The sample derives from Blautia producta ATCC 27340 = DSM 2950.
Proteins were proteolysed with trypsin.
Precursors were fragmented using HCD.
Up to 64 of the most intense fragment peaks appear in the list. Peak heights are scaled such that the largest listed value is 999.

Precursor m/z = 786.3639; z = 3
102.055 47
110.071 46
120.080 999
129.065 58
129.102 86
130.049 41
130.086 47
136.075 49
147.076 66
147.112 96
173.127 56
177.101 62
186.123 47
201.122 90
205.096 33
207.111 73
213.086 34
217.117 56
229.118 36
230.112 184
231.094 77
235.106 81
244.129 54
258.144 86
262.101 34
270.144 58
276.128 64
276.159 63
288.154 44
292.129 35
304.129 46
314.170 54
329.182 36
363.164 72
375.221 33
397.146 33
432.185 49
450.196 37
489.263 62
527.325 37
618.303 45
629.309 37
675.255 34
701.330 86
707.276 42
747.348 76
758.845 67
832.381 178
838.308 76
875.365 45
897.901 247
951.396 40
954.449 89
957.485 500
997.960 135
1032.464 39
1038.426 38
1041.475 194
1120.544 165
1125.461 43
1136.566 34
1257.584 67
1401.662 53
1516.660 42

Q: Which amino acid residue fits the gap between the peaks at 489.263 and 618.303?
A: Peak-to-peak difference 129.040; matches glutamate (E), residue mass 129.043.

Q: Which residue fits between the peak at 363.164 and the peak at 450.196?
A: Difference 87.032, in line with serine (S) (residue mass 87.032).

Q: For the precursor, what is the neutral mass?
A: The expression (m/z − 1.00728) × 3 evaluates to 2356.070 Da.

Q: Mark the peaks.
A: 102.055 -> immonium E, 110.071 -> immonium H, 120.080 -> immonium F, 129.065 -> b2, 129.102 -> y1-H2O, 130.086 -> y1-NH3, 136.075 -> immonium Y, 147.112 -> y1, 173.127 -> int(SI-CO), 177.101 -> int(GF-CO), 201.122 -> int(SI), 205.096 -> int(GF), 207.111 -> int(FS-CO), 229.118 -> int(VE), 235.106 -> int(FS), 258.144 -> y2-H2O, 270.144 -> int(SSI-H2O), 276.159 -> y2, 288.154 -> int(SSI), 292.129 -> int(GFS), 363.164 -> b4, 375.221 -> y3, 397.146 -> int(DGSH), 432.185 -> b5-H2O, 450.196 -> b5, 489.263 -> y4, 618.303 -> y5, 629.309 -> y10^2+, 701.330 -> y12^2+, 747.348 -> y6, 758.845 -> y13^2+, 832.381 -> y14^2+, 897.901 -> y15^2+, 954.449 -> y16^2+, 957.485 -> y8, 997.960 -> y17^2+, 1032.464 -> b19-H2O^2+, 1041.475 -> b19^2+, 1120.544 -> y9, 1401.662 -> y12

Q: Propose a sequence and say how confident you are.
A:
1) AGFSSIMFDGSHYPIEENVEK 99%

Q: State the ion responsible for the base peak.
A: mz=120.080; ion=immonium F; description=the immonium ion of phenylalanine

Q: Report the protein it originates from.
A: Fructose-bisphosphate aldolase (fba_4, A0ABZ0U9V9), residues 131 to 151.